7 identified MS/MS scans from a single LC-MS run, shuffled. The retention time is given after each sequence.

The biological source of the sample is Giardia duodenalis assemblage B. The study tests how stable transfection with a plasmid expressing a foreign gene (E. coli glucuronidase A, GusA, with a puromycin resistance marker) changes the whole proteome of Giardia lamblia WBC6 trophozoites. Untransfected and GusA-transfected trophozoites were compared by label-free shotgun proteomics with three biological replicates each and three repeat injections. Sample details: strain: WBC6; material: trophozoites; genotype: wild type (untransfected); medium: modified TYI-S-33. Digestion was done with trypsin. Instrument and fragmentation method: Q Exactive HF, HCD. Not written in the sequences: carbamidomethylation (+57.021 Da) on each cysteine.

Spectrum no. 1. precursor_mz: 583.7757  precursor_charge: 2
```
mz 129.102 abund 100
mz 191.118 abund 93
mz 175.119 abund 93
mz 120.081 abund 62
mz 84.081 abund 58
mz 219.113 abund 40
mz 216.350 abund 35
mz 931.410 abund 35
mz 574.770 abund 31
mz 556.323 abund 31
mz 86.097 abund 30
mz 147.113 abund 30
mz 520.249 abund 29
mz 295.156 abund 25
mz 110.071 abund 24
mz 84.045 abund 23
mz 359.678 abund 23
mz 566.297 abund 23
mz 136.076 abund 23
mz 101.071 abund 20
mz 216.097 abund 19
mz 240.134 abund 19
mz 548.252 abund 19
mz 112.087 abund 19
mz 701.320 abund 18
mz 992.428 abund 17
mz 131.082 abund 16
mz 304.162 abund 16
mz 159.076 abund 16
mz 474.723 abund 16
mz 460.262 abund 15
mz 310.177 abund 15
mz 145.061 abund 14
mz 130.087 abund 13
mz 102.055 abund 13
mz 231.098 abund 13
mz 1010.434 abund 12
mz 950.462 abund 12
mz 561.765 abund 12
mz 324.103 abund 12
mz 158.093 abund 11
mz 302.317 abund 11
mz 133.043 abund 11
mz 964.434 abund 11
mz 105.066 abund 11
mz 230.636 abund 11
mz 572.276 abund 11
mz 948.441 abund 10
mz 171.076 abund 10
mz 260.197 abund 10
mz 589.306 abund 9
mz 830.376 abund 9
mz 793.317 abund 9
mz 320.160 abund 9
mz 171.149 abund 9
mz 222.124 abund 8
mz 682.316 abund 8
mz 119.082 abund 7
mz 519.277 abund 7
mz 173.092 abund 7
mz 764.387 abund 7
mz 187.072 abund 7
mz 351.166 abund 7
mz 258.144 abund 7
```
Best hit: AFTEEERER, confident, 99%
Assignments: E-H2O immonium = 84.045, E immonium = 102.055, R-NH3 immonium = 112.087, F immonium = 120.081, y1-NH3 = 158.093, y1 = 175.119, a2 = 191.118, b2 = 219.113, int(TE) = 231.098, y4++ = 295.156, y2 = 304.162, b3 = 320.160, y5-NH3++ = 351.166, y5++ = 359.678, y3 = 460.262, y7++ = 474.723, y8++ = 548.252, y4-NH3 = 572.276, p-H2O++ = 574.770, y4 = 589.306, y5-NH3 = 701.320, y7-NH3 = 931.410, y7 = 948.441, a8 = 964.434, b8 = 992.428
RT: 13.8 min

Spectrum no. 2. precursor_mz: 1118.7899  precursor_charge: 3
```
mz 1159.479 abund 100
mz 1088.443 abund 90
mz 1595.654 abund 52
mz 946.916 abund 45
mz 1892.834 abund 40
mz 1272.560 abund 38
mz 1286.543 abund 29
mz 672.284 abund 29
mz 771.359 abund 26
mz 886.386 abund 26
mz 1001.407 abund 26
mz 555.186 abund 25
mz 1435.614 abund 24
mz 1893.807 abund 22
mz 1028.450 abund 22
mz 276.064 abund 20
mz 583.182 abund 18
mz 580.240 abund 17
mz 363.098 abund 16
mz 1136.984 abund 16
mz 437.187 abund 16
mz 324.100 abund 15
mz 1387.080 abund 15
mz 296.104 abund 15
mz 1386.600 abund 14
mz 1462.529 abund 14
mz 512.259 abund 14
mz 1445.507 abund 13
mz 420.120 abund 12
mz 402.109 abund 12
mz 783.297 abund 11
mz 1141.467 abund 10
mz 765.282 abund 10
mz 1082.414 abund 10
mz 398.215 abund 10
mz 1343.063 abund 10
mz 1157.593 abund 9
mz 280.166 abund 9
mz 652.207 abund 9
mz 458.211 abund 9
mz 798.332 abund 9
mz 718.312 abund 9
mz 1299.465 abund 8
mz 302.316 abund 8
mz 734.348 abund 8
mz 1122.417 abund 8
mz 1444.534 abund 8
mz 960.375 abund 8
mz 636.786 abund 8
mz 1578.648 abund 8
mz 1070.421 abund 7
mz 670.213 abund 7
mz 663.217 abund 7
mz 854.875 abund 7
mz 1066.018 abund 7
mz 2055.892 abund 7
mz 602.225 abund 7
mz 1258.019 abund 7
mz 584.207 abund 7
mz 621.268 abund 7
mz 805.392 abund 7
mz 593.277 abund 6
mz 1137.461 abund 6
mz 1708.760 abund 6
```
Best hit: CDSGYSLGNQGCYPSICYLASDDVCNGHGK, confident, 99%
Assignments: b2 = 276.064, int(CY-CO) = 296.104, int(CY) = 324.100, b3 = 363.098, y4 = 398.215, b4-H2O = 402.109, b4 = 420.120, int(ICY) = 437.187, y5 = 512.259, a5 = 555.186, y11++ = 580.240, b5 = 583.182, int(PSICY) = 621.268, y12++ = 636.786, b6-H2O = 652.207, b6 = 670.213, y6 = 672.284, y13++ = 718.312, b7-H2O = 765.282, y7 = 771.359, b7 = 783.297, y14++ = 798.332, y15++ = 854.875, y8 = 886.386, y17++ = 946.916, y9 = 1001.407, y18++ = 1028.450, y10-H2O = 1070.421, b10 = 1082.414, y10 = 1088.443, b11-NH3 = 1122.417, y20++ = 1136.984, y11-H2O = 1141.467, y11 = 1159.479, y22++ = 1258.019, y12 = 1272.560, y23++ = 1286.543, b12 = 1299.465, y24++ = 1343.063, y25++ = 1386.600, y13 = 1435.614, b13-H2O = 1444.534, b13-NH3 = 1445.507, b13 = 1462.529, y14-NH3 = 1578.648, y14 = 1595.654, y15 = 1708.760, y17 = 1892.834, y18 = 2055.892
RT: 41.2 min

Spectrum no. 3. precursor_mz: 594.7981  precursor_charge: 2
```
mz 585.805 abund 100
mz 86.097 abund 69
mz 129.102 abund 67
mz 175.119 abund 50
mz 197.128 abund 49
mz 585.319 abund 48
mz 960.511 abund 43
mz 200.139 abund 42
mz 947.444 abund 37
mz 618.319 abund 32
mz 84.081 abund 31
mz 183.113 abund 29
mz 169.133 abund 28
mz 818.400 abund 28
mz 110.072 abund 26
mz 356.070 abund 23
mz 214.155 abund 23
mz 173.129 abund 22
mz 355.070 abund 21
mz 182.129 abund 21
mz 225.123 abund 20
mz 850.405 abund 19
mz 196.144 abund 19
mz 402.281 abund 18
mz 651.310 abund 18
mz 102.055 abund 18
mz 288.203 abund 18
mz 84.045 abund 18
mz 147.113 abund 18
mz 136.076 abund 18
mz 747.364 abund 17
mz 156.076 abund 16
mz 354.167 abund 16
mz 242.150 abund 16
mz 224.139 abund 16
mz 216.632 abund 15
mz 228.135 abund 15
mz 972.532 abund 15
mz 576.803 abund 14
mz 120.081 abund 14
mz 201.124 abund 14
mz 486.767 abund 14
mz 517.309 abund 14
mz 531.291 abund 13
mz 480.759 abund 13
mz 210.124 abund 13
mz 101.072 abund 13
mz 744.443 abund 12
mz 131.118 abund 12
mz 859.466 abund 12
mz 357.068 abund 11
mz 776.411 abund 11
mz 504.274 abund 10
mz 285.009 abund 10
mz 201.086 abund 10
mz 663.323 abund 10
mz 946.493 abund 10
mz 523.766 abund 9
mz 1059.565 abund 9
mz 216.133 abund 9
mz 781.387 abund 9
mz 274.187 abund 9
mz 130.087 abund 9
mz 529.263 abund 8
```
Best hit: QLEAENSELR, confident, 99%
Assignments: E-H2O immonium = 84.045, L/I immonium = 86.097, a1 = 101.072, E immonium = 102.055, y1 = 175.119, a2 = 214.155, b2-H2O = 224.139, b2-NH3 = 225.123, b2 = 242.150, y2 = 288.203, b3-NH3 = 354.167, y4 = 504.274, y5 = 618.319, y6 = 747.364, y7 = 818.400, y8 = 947.444
Another precursor seems to contribute: QVTDNLDKVR, charge 2, m/z 594.32; its peaks: b2 = 228.135, y2 = 274.187, y3 = 402.281, y4 = 517.309, y7 = 859.466, y8 = 960.511
RT: 19.1 min

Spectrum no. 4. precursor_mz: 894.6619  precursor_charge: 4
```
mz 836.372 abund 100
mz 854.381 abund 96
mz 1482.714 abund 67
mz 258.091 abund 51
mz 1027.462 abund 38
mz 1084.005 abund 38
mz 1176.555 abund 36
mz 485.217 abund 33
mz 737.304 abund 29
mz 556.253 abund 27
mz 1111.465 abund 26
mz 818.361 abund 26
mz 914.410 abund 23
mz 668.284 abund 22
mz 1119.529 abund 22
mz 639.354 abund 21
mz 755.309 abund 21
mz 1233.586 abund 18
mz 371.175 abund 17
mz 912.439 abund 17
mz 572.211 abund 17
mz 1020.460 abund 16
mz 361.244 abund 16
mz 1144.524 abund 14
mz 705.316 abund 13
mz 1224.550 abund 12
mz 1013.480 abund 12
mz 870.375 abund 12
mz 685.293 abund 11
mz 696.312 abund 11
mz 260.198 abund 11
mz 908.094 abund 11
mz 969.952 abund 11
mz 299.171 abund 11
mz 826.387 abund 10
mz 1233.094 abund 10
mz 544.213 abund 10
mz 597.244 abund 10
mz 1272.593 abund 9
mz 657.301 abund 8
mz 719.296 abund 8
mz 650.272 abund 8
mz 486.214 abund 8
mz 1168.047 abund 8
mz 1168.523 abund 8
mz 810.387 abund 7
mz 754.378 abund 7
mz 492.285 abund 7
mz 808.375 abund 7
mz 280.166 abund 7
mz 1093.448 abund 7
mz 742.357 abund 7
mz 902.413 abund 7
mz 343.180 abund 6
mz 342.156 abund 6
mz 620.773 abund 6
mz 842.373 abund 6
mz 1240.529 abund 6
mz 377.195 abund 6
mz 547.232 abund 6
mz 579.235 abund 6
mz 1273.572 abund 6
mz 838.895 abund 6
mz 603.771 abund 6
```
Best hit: EMAQHASVPCINALDDFGHPLQMVCDFMTIK, confident, 99%
Assignments: int(PC) = 258.091, y2 = 260.198, int(INA) = 299.171, int(FGH) = 342.156, y3 = 361.244, int(PCI) = 371.175, int(PCIN) = 485.217, y4 = 492.285, b10-H2O++ = 547.232, int(PCINA) = 556.253, b5-H2O = 579.235, b5 = 597.244, b11-H2O++ = 603.771, y5 = 639.354, b6-H2O = 650.272, b6 = 668.284, b13-H2O++ = 696.312, b13++ = 705.316, b7-H2O = 737.304, y6 = 754.378, b7 = 755.309, y13++ = 810.387, a8 = 826.387, b8-H2O = 836.372, y14++ = 838.895, b8 = 854.381, y23+++ = 908.094, y15++ = 912.439, y7 = 914.410, y16++ = 969.952, y8 = 1013.480, y17++ = 1027.462, y18++ = 1084.005, b10-H2O = 1093.448, b10 = 1111.465, y19++ = 1119.529, y9 = 1144.524, y20-NH3++ = 1168.047, y20++ = 1176.555, b11 = 1224.550, y21++ = 1233.094, y21++ 13C = 1233.586, y10 = 1272.593, b23-NH3++ = 1273.572, y12 = 1482.714
RT: 63.1 min

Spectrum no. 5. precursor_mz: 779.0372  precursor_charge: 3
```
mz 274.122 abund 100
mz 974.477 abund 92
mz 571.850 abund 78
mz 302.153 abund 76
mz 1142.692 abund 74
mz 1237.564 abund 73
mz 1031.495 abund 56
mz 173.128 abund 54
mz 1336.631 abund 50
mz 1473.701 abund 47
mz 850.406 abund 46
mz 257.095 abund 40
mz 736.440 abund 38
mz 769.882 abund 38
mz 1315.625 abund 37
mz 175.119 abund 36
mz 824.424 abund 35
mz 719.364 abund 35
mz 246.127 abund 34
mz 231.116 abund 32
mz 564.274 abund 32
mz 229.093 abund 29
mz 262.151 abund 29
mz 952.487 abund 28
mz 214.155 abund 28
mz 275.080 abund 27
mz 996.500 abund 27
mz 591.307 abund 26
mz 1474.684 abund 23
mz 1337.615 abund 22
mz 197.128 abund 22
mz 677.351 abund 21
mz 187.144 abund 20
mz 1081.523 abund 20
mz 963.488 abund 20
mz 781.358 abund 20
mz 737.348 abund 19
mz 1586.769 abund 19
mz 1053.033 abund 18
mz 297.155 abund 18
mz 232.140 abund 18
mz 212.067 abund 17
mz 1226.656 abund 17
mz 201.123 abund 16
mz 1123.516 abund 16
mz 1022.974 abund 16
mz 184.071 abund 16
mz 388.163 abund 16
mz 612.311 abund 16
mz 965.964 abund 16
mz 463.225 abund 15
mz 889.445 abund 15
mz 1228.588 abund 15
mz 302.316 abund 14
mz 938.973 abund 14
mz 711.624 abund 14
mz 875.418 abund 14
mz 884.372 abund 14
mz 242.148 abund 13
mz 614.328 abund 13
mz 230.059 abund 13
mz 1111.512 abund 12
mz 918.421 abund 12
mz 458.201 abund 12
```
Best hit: LCNPTYLHVNCIMQSLESR, confident, 99%
Assignments: int(SL-CO) = 173.128, y1 = 175.119, int(SL) = 201.123, a2 = 246.127, y2 = 262.151, b2 = 274.122, int(CN) = 275.080, b3 = 388.163, y5 = 591.307, int(PTYLH) = 612.311, y6 = 719.364, y12++ = 737.348, y7 = 850.406, y14++ = 875.418, y8 = 963.488, y16-NH3++ = 965.964, y16++ = 974.477, y17-NH3++ = 1022.974, y17++ = 1031.495, b9-NH3 = 1081.523, y18++ = 1111.512, y9 = 1123.516, y10 = 1237.564, y11 = 1336.631, y12 = 1473.701, y13 = 1586.769
RT: 48.1 min

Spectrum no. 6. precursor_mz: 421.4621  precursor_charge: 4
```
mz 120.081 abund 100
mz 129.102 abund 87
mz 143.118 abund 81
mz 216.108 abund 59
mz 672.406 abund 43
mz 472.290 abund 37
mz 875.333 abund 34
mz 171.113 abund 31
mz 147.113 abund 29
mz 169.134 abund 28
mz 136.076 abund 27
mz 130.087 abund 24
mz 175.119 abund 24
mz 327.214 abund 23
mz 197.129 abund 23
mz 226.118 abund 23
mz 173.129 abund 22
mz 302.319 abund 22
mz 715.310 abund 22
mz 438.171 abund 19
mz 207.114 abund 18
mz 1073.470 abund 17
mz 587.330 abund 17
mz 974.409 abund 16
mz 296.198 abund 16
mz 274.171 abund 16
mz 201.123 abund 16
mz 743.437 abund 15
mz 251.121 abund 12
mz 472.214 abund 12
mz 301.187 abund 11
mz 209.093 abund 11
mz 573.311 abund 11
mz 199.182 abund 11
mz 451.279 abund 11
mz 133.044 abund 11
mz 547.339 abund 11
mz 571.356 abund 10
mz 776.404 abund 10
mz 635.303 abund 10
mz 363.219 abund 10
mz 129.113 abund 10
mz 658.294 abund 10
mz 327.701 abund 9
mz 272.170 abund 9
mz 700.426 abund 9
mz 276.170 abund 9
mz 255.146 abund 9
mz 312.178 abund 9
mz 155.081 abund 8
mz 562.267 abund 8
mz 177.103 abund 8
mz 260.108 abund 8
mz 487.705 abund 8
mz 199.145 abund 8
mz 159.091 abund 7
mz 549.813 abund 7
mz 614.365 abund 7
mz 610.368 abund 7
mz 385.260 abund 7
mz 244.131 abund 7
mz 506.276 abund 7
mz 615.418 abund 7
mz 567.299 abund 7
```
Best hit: AVDKPVVVCGWCHR, confident, 99%
Assignments: R immonium = 129.113, C(cam) immonium = 133.044, a2 = 143.118, W immonium = 159.091, b2 = 171.113, y1 = 175.119, int(PVV) = 296.198, y2 = 312.178, y6++ = 438.171, y3 = 472.214, y7++ = 487.705, y10++ = 635.303, y4 = 658.294, y5 = 715.310, y6 = 875.333, y7 = 974.409, y8 = 1073.470
RT: 26.1 min

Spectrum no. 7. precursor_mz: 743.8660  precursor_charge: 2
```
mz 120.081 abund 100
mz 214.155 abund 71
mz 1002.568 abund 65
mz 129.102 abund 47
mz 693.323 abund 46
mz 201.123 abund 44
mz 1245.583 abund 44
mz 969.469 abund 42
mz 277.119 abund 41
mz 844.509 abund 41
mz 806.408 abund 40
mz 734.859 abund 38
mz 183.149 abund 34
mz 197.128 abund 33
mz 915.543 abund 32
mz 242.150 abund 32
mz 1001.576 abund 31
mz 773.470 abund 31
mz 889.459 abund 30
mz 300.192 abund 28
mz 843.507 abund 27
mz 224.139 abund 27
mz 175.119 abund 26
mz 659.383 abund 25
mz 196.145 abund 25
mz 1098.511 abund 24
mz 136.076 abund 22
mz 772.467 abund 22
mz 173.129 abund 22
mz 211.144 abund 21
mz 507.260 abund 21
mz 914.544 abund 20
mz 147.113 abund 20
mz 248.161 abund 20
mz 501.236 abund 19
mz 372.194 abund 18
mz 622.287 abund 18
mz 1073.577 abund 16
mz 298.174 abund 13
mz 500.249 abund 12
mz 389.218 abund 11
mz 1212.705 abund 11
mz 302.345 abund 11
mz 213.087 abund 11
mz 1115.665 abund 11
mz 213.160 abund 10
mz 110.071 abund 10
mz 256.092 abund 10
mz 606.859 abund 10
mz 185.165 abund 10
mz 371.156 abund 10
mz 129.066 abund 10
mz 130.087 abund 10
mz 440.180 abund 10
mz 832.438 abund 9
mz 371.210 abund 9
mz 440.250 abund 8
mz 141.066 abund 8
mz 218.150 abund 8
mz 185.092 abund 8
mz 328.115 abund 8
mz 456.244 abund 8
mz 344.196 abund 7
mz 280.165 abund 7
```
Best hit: QLFEYLADCVTK, confident, 99%
Assignments: F immonium = 120.081, y1-H2O = 129.102, y1-NH3 = 130.087, Y immonium = 136.076, y1 = 147.113, int(VT-CO) = 173.129, int(VT) = 201.123, a2 = 214.155, b2-H2O = 224.139, b2 = 242.150, y2 = 248.161, int(FE) = 277.119, b3-H2O = 371.210, b3-NH3 = 372.194, b3 = 389.218, int(FEY) = 440.180, b4-H2O = 500.249, b4-NH3 = 501.236, y4 = 507.260, y5 = 622.287, y6 = 693.323, p-H2O++ = 734.859, y7 = 806.408, y8 = 969.469, y9 = 1098.511, y10 = 1245.583
Another precursor seems to contribute: ASDPLSAAISNAIVR, charge 2, m/z 742.91; its peaks: y1 = 175.119, b4 = 371.156, y6 = 659.383, y7 = 772.467, y8 = 843.507, y9 = 914.544, y10 = 1001.576
RT: 46.7 min